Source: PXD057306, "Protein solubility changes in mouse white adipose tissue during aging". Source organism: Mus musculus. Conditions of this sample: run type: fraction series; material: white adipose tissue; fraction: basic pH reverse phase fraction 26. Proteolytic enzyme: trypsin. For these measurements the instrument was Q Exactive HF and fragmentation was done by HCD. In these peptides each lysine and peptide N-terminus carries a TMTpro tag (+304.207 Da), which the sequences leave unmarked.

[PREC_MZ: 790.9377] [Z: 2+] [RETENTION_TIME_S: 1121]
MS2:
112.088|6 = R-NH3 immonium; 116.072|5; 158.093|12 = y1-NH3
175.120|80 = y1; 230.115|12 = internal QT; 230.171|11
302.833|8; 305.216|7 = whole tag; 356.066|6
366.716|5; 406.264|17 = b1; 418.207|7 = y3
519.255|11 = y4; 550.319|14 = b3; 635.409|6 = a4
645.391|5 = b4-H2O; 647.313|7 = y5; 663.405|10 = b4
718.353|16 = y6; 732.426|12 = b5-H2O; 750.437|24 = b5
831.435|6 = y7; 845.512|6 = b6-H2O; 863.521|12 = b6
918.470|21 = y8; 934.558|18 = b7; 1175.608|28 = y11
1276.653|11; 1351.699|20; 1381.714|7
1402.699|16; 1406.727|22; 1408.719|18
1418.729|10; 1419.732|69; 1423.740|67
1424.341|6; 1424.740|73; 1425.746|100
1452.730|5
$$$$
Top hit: TGSISLAQTQDR
Confidence: 0.99
Modified residues: only the fixed ones; Monoisotopic mass: 1579.8490 Da; Error: +7.5 ppm; Cleavages seen: 9 of 11; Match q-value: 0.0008; Organism: Mus musculus; Observed mass: 1579.861 Da; Order not fixed by the main ion series: G2-S3, Q10-D11